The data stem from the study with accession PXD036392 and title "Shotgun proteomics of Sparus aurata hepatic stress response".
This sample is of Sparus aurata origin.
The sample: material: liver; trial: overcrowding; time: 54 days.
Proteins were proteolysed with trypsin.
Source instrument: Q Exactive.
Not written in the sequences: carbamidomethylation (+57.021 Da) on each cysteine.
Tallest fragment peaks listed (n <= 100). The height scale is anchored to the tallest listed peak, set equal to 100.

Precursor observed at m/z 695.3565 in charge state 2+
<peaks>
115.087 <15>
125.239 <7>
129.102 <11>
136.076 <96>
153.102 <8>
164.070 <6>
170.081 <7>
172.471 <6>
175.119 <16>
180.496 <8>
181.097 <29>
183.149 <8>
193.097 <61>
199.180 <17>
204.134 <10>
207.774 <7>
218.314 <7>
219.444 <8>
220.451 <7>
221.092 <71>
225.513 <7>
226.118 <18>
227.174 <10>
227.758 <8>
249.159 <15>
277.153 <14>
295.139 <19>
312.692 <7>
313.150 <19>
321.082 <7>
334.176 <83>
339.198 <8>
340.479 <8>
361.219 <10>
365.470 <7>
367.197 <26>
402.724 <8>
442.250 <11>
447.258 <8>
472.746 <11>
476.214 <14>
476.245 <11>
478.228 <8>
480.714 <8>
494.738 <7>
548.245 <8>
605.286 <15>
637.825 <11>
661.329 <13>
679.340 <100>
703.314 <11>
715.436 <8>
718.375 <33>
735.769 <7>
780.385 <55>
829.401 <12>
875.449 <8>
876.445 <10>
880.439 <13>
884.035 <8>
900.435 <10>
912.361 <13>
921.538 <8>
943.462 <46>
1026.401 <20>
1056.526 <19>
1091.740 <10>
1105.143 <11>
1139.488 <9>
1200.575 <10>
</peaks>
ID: GYILYTPSQYGK, probability 99%
Formula: C66H96N14O19; Theoretical neutral mass: 1388.6976 Da; Bonds covered: 7 of 11; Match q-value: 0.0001; Protein match: phosphoethanolamine N-methyltransferase (pmt, A0A671VYI3); Observed mass: 1388.698 Da
Peak annotations: 204.134 y2 | 367.197 y3 | 679.340 y6 | 780.385 y7 | 1056.526 y9 | 221.092 b2 | 334.176 b3 | 447.258 b4 | 129.102 y1-H2O | 478.228 y4-NH3 | 661.329 y6-H2O | 193.097 a2 | 199.180 internal IL-CO | 227.174 internal IL | 249.159 internal YI-CO | 277.153 internal YI | 295.139 internal PSQ-H2O | 313.150 internal PSQ | 476.214 internal PSQY | 136.076 imm. Y
Likely co-fragmented peptide: YCGYRPDNIPQLEDVSR (3+), giving 175.119 y1 | 361.219 y3 | 476.245 y4 | 605.286 y5 | 718.375 y6 | 912.361 b7 | 1026.401 b8 | 1139.488 b9